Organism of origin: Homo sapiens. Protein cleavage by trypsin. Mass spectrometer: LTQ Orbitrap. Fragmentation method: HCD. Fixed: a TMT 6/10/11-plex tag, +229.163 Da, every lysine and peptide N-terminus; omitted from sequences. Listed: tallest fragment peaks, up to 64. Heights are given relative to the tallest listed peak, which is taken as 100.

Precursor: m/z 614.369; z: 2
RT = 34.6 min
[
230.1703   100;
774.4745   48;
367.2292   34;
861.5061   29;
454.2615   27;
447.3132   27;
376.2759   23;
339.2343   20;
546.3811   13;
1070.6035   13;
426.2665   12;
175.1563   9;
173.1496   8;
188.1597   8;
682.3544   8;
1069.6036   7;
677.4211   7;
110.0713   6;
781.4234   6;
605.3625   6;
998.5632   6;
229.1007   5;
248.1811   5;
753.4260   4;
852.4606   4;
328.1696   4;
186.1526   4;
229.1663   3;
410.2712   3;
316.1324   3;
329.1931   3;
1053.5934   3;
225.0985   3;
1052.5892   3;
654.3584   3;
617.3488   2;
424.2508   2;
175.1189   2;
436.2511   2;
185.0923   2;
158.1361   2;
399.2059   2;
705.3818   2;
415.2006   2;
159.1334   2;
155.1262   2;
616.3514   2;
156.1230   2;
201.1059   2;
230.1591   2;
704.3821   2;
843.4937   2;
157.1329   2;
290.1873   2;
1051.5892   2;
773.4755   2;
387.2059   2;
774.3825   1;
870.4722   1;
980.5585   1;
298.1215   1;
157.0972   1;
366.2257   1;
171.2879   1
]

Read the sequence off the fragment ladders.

The neutral mass calculated from the precursor m/z 614.369 and charge 2+ is 1226.723 Da.

With water plus a proton (19.018) as the starting point, the y ladder from the C-terminus reads:
y1 376.2759: +357.2581 = K(+229.16)
y2 447.3132: +71.0373 = A
y3 546.3811: +99.0679 = V
y4 677.4211: +131.0400 = M
y5 774.4745: +97.0534 = P
y6 861.5061: +87.0316 = S
The gap from the last y ion to the whole peptide (MH+) is 366.22, which corresponds to H with the terminal +229.16

b ladder (N-terminus first), start = proton (1.007):
b1 367.2292: +366.2219 = H with the terminal +229.16
b2 454.2615: +87.0323 = S
b4 682.3544: +228.0929 = possibly D + L/I, or E + V, or M + P, or N + N (order not shown)
b5 781.4234: +99.0690 = V
b6 852.4606: +71.0372 = A
Last b ion to MH+ minus water: 357.26 = K(+229.16)

The matched sequence, HSPMVAK, has a theoretical mass of 1226.721 Da.

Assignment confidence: near certain
Peak assignments: intact tag at 230.1703, y(5) at 774.4745, b(1) at 367.2292, y(6) at 861.5061, b(2) at 454.2615, y(2) at 447.3132, y(1) at 376.2759, a(1) at 339.2343, y(3) at 546.3811, a(2) at 426.2665, b(4) at 682.3544, y(4) at 677.4211, immonium H at 110.0713, b(5) at 781.4234, p-H2O 2+ at 605.3625, PM internal at 229.1007, a(5) at 753.4260, b(6) at 852.4606, PMV internal at 328.1696, SPM internal at 316.1324, a(4) at 654.3584, b(2)-H2O at 436.2511, SP internal at 185.0923, PMVA internal at 399.2059, SPMV internal at 415.2006, PM-CO internal at 201.1059, y(6)-H2O at 843.4937, SPM-H2O internal at 298.1215, SP-CO internal at 157.0972